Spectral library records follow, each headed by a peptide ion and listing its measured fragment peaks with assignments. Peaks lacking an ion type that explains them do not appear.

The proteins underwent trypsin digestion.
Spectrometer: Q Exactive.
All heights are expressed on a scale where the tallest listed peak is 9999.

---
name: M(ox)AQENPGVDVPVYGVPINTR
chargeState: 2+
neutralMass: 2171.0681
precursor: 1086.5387
MZ: [101.070, 175.118, 191.084, 219.079, 347.138, 369.176, 372.150, 390.209, 412.181, 468.244, 476.179, 526.224, 562.226, 572.212, 573.196, 583.322, 590.222, 600.345, 756.433, 826.339, 843.362, 919.496, 958.391, 993.455, 1040.427, 1057.457, 1115.616, 1214.685, 1329.711, 1428.779, 1485.804, 1582.852, 1696.901]
rel_int: [1076, 589, 472, 1094, 1600, 1151, 1132, 755, 438, 917, 1629, 628, 371, 359, 1150, 487, 2751, 9999, 994, 466, 773, 1859, 547, 386, 501, 1234, 9594, 2027, 2193, 367, 605, 4707, 607]
label: ["Imm-Q", "y1+", "a2+", "b2+", "b3+", "internal PGVD", "internal QEN", "y3+", "b4-CH4SO+", "internal PGVDV", "b4+", "b5-CH4SO+", "a5+", "b5-H2O+", "b5-NH3+", "y5-NH3+", "b5+", "y5+", "y7+", "b8-NH3+", "b8+", "y8+", "b9+", "b10-CH4SO+", "b10-NH3+", "b10+", "y10+", "y11+", "y12+", "y13+", "y14+", "y15+", "y16+"]
Confidence: very strong, 99%

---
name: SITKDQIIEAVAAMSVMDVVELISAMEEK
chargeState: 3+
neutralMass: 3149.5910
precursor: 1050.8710
MZ: [104.053, 129.101, 130.086, 147.112, 171.111, 173.127, 187.106, 201.122, 387.185, 405.196, 514.781, 536.234, 550.301, 599.833, 607.273, 635.354, 694.305, 786.431, 807.388, 920.471, 1028.558, 1099.593, 1148.577, 1198.656, 1247.644, 1269.702, 1362.671, 1493.713, 1679.811]
rel_int: [3559, 3347, 2064, 3891, 1891, 3674, 1907, 3701, 4450, 5234, 2073, 6762, 4519, 4094, 7738, 2593, 9306, 2597, 5102, 6498, 3845, 7206, 9999, 4245, 2355, 2154, 5009, 7612, 2568]
label: ["Imm-M", "y1-H2O+", "y1-NH3+", "y1+", "internal AV", "a2+", "internal SV", "b2+", "y3-H2O+", "y3+", "b9++", "y4+", "b10++", "b11++", "y5+", "b12++", "y6+", "b7+", "y7+", "y8+", "b9+", "b10+", "y10+", "b11+", "y11+", "b12+", "y12+", "y13+", "y15+"]
Confidence: very strong, 99%